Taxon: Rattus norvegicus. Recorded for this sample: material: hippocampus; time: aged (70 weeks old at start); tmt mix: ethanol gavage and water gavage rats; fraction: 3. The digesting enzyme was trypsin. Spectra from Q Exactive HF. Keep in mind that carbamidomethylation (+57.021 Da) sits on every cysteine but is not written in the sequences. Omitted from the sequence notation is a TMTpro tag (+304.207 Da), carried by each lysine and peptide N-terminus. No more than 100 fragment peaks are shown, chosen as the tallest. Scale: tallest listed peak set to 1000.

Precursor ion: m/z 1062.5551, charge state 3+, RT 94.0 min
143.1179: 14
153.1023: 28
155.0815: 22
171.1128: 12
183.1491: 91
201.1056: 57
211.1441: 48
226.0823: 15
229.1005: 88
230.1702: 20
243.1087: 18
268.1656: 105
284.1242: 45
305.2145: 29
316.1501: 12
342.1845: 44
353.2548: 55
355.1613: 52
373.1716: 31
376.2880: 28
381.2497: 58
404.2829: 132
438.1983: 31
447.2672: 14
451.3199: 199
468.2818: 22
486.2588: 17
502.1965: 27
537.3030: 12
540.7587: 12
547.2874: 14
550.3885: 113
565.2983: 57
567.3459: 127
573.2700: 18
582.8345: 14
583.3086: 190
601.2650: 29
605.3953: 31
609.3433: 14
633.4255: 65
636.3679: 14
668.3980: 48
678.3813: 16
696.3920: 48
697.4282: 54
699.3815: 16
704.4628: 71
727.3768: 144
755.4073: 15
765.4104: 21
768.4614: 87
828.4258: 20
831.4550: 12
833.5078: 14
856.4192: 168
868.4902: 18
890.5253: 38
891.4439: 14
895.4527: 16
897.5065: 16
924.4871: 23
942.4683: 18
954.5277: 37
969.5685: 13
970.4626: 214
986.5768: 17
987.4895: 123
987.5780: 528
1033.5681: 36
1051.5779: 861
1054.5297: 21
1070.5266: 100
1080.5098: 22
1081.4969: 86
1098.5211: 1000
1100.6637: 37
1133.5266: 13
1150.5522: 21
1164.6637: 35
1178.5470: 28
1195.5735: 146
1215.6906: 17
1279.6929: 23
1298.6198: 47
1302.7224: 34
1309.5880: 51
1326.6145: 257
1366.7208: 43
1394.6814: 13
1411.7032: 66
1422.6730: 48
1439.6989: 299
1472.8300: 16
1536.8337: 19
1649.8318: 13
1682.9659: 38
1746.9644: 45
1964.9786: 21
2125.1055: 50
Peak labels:
mz,ion
143.1179,internal IG-CO
155.0815,internal PG
171.1128,internal IG
183.1491,internal LP-CO
201.1056,internal PM-CO
211.1441,internal LP
229.1005,internal PM
243.1087,internal NQ
268.1656,internal PIG
284.1242,internal PGE
305.2145,cleaved tag
316.1501,internal LSD
342.1845,internal PML
355.1613,internal PGEA
373.1716,internal GLSD
376.2880,a(1)
381.2497,internal LPIG
404.2829,b(1)
451.3199,y(1)
468.2818,internal PIGLS
502.1965,internal PGEAM[Oxidation]
550.3885,y(2)
567.3459,b(2)
582.8345,y(8) 2+
583.3086,internal PIGLSD
601.2650,internal PGEAM[Oxidation]V
609.3433,internal PMLPIG
633.4255,y(3)-CH4SO
697.4282,y(3)
699.3815,a(3)
704.4628,y(4)-CH4SO
727.3768,b(3)
768.4614,y(4)
828.4258,a(4)
833.5078,y(5)-CH4SO
856.4192,b(4)
890.5253,y(6)-CH4SO
897.5065,y(5)
942.4683,a(5)
954.5277,y(6)
970.4626,b(5)
987.5780,y(7)-CH4SO
1033.5681,y(7)-H2O
1051.5779,y(7)
1070.5266,a(6)
1080.5098,b(6)-H2O
1081.4969,b(6)-NH3
1098.5211,b(6)
1100.6637,y(8)-CH4SO
1164.6637,y(8)
1178.5470,b(7)-NH3
1195.5735,b(7)
1215.6906,y(9)-CH4SO
1279.6929,y(9)
1298.6198,a(8)
1302.7224,y(10)-CH4SO
1309.5880,b(8)-NH3
1326.6145,b(8)
1366.7208,y(10)
1411.7032,a(9)
1422.6730,b(9)-NH3
1439.6989,b(9)
1472.8300,y(12)-CH4SO
1536.8337,y(12)
1649.8318,b(11)
1682.9659,y(14)-CH4SO
1746.9644,y(14)
Peptide: VYCENQPMLPIGLSDIPGEAM[Oxidation]VK [99%]
Modifications: oxidation on M21
Molecular formula: C128[13C]14H231N29[15N]4O42S3
Mass error: -1.0 ppm
Cleavages seen: 20 of 22